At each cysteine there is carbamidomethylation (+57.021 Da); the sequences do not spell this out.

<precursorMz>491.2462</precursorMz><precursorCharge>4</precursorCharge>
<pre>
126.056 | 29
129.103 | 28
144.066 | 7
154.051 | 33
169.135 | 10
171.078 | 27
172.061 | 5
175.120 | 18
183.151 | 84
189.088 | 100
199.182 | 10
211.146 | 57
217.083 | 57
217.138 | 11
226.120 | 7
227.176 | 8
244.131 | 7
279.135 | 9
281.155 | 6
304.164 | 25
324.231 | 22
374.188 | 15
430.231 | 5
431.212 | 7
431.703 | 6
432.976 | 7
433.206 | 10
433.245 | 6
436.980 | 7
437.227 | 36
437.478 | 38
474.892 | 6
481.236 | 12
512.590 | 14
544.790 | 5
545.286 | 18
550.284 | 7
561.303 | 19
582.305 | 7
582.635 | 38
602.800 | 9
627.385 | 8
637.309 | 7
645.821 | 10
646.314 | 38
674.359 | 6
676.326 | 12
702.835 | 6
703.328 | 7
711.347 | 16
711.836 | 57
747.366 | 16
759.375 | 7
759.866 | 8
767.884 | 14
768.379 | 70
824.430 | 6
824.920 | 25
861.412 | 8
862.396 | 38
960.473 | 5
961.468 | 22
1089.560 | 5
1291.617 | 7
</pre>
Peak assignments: 175.120 [y1+ +R], 304.164 [y2+ +E], 433.206 [y3+ +E], 561.303 [y4+ +K], 281.155 [y4++], 676.326 [y5+ +N[Deamidated]], 747.366 [y6+ +A], 374.188 [y6++], 862.396 [y7+ +D], 431.703 [y7++], 961.468 [y8+ +V], 481.236 [y8++], 1089.560 [y9+ +K], 545.286 [y9++], 602.800 [y10++ +D], 1291.617 [y11+ +S], 646.314 [y11++], 431.212 [y11+++], 711.836 [y12++ +M], 474.892 [y12+++], 768.379 [y13++ +L], 512.590 [y13+++], 824.920 [y14++ +L], 550.284 [y14+++], 582.635 [y15+++ +P], 437.227 [y15++++], 217.083 [b2+ +SE], 637.309 [y11-H2O++], 702.835 [y12-H2O++], 703.328 [y12-NH3++], 759.375 [y13-H2O++], 759.866 [y13-NH3++], 189.088 [a2+], 183.151 [internal-PL-CO], 199.182 [internal-LL-CO], 211.146 [internal-PL], 227.176 [internal-LL], 244.131 [internal-DK], 324.231 [internal-PLL], 430.231 [internal-SDKV], 437.478 [y15++++ M+1]
Assignment: SEPLLMSDKVDAN[Deamidated]KEER
Estimated confidence: very high
Modified residues: deamidation on N13 | Chemical formula: C81H136N22O32S | Mass error: +7.4 ppm | Explained intensity: 78% | Species: Homo sapiens | Precursor neutral mass: 1960.956 Da | Order not fixed by the main ion series: S1-E2

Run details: Organism(s): Homo sapiens. Digestion was done with trypsin. These are HCD spectra.